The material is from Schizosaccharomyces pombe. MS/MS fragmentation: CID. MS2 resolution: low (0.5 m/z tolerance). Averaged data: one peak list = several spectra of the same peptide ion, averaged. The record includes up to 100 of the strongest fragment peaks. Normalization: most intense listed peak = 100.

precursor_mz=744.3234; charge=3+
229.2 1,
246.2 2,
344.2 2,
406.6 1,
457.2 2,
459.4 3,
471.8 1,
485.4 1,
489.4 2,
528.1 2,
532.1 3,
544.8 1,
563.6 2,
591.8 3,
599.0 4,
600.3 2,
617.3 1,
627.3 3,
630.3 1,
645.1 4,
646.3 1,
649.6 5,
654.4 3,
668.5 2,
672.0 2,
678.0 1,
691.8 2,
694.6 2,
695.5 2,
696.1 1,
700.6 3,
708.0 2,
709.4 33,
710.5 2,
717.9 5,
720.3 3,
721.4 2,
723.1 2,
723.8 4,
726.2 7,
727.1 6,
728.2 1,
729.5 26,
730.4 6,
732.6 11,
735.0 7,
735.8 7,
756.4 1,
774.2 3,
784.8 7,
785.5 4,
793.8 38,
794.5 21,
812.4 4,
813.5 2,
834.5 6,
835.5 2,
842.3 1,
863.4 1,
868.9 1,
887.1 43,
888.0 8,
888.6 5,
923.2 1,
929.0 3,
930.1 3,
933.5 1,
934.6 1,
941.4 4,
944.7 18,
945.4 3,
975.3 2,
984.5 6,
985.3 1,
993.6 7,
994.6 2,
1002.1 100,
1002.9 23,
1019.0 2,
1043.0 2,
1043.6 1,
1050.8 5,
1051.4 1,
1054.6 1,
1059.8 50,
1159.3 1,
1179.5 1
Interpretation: IDDDWEC(cam)TAALEGHENEVK (firm)
Mods: carbamidomethylation on C7
Explained intensity: 53%
Protein match: Probable cytosolic Fe-S cluster assembly factor SPAC806.02c (SPAC806.02c, Q9UT57)
Organism: Schizosaccharomyces pombe
Order taken from the database: A9-L11, G13-N16, E17-K19
Labelled peaks:
344.2 → b3
599.0 → y11(2+)
627.3 → b5-18
649.6 → y12(2+)
729.5 → y13(2+)
774.2 → b6
793.8 → y14(2+)
812.4 → y7
813.5 → y7 13C
887.1 → y15(2+)
929.0 → b16(2+)
941.4 → y8
944.7 → y16(2+)
1002.1 → y17(2+)
1059.8 → y18(2+)